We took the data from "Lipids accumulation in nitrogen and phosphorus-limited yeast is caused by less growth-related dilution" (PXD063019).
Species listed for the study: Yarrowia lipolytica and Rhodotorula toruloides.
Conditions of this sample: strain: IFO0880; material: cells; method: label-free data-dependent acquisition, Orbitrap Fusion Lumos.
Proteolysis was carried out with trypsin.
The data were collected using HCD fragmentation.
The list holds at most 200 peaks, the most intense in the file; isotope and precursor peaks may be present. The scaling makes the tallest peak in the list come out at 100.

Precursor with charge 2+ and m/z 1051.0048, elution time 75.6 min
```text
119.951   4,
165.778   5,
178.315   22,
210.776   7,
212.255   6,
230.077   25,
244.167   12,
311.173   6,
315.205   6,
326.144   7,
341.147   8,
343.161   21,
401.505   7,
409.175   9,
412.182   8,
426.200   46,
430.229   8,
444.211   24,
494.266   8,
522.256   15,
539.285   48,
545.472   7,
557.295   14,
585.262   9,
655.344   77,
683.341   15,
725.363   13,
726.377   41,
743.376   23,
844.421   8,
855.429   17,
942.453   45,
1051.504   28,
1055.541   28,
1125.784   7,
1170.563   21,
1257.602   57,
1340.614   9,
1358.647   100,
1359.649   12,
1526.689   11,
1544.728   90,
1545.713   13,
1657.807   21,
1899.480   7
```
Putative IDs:
1. DNLTLWTSDLSEAPQDAPK (0.99)
Monoisotopic mass: 2100.0011 Da; Error: -2.9 ppm; Share of listed intensity explained: 80%; Backbone bonds with an ion: 15 of 18; Protein match: RHTO0S02e05248g1_1 (RHTO0S_02e05248g, A0A061APK9); Position in protein: 229-247
Annotation: 244.17 y2+; 315.21 y3+; 430.23 y4+; 655.34 y6+; 726.38 y7+; 855.43 y8+; 942.45 y9+; 1055.54 y10+; 1170.56 y11+; 1257.60 y12+; 1358.65 y13+; 1544.73 y14+; 1657.81 y15+; 230.08 b2+; 343.16 b3+; 444.21 b4+; 557.30 b5+; 743.38 b6+; 844.42 b7+; 426.20 b4-H2O+; 539.29 b5-H2O+; 725.36 b6-H2O+; 1526.69 b14-NH3+; 341.15 internal-PQD; 412.18 internal-APQD; 1359.65 y13+ isotope